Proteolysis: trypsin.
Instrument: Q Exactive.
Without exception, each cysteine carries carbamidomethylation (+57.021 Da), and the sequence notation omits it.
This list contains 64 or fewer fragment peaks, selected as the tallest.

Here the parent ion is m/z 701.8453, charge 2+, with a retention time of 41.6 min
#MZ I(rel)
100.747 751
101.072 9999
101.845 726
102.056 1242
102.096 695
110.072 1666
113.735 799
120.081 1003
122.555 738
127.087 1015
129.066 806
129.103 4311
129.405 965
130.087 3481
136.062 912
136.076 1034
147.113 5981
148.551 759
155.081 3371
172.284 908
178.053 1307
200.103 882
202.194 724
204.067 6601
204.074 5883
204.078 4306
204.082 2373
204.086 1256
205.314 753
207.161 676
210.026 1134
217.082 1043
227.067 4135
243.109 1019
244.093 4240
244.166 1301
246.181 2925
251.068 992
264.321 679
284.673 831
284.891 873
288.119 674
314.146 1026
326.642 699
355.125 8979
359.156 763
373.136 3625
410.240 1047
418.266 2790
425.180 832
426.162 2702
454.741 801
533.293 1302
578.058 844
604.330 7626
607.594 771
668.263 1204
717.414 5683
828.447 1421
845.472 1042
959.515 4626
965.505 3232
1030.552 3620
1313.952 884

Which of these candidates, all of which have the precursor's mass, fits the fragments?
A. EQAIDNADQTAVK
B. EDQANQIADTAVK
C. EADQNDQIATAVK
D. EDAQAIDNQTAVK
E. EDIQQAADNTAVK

B, that is, EDQANQIADTAVK.

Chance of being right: 99%
Peak annotations: 101.072 [imm. Q], 355.125 [b3-H2O], 604.330 [y6], 147.113 [y1], 717.414 [y7], 959.515 [y9], 129.103 [y1-H2O], 244.093 [int(DQ)], 227.067 [b2-H2O], 373.136 [b3], 1030.552 [y10], 130.087 [y1-NH3], 246.181 [y2], 418.266 [y4], 426.162 [b4-H2O], 828.447 [y8-NH3], 533.293 [y5], 102.056 [a1], 668.263 [b6-H2O], 217.082 [a2], 845.472 [y8], 314.146 [int(QAN)], 243.109 [int(NQ)], 200.103 [int(QA)], 359.156 [int(ADTA)], 288.119 [int(ADT)]